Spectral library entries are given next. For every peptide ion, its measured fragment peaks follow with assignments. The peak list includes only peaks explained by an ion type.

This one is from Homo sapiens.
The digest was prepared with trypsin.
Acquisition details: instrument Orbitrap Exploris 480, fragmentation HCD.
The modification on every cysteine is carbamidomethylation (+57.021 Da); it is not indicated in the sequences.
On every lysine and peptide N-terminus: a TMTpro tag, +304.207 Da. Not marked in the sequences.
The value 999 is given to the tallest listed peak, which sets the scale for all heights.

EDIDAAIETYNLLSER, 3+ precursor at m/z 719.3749
(136.076,243) imm. Y|(175.119,235) y1
(305.215,184) cleaved tag|(391.195,291) y3
(434.257,150) b1|(504.278,162) y4
(549.285,358) b2|(662.370,195) b3
(731.403,214) y6|(777.394,999) b4
(848.430,509) b5|(894.470,359) y7
(919.471,858) b6|(995.518,373) y8
(1106.555,107) y9-H2O|(1124.555,510) y9
Confidence: 99%